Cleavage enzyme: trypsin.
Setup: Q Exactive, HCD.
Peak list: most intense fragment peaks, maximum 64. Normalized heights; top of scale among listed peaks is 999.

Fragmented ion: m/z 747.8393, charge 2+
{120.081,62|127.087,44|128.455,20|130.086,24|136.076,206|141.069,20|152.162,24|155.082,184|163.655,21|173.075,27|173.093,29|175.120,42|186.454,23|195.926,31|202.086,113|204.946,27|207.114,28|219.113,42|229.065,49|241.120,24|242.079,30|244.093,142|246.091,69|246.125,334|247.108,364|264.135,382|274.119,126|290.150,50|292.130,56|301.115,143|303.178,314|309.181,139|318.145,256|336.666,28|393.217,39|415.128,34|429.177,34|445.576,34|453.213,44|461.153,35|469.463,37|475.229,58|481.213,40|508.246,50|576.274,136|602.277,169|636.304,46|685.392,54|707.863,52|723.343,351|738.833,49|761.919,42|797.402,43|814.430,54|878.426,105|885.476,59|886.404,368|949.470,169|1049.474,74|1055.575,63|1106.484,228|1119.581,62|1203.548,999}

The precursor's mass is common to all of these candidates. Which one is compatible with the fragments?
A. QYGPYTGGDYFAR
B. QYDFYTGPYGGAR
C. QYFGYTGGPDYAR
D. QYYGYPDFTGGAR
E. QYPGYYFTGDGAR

Option: E; peptide: QYPGYYFTGDGAR.

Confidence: very high
Ion assignments:
mz,ion
120.081,Imm-F
127.087,PG-CO internal
136.076,Imm-Y
155.082,PG internal
175.120,y1
244.093,DGA internal
264.135,a2
274.119,b2-H2O
292.130,b2
301.115,GDGA internal
303.178,y3
318.145,YPG internal
429.177,b4-NH3
475.229,y5
576.274,y6
602.277,y11++
723.343,y7
738.833,p-H2O++
886.404,y8
1049.474,y9
1106.484,y10
1203.548,y11
Likely also present: MNEGLAEIQDM(ox)VK/2 at m/z 747.35, with b2 246.091, y3 393.217, y4 508.246, y5 636.304, y7 878.426, y8 949.470, y10 1119.581